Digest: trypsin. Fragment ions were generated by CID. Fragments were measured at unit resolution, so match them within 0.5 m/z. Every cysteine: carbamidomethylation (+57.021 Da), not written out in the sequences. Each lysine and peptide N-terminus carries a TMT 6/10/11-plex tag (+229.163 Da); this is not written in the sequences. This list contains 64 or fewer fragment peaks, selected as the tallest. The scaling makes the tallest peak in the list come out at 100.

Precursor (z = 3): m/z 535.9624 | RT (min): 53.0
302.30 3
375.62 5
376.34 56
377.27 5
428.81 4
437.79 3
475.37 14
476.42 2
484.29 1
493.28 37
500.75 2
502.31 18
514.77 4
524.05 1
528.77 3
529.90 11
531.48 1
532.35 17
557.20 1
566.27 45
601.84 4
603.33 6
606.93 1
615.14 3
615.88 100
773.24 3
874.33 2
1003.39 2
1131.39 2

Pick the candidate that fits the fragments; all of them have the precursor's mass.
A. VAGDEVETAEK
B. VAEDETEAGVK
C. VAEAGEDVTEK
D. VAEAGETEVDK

B, sequence VAEDETEAGVK. Totals of matched b and y ions: 2 for A, 9 for B, 3 for C and 3 for D.

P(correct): 0.99
Peak labels: 302.30 (y4²⁺) | 376.34 (y1) | 377.27 (y1 iso1) | 428.81 (b6-H2O²⁺) | 437.79 (b6²⁺) | 475.37 (y2) | 476.42 (y2 iso1) | 493.28 (b7-H2O²⁺) | 502.31 (b7²⁺) | 528.77 (b8-H2O²⁺) | 529.90 (p-H2O³⁺) | 532.35 (y3) | 566.27 (b9²⁺) | 603.33 (y4) | 615.88 (b10²⁺) | 773.24 (b5) | 874.33 (b6) | 1003.39 (b7) | 1131.39 (b9)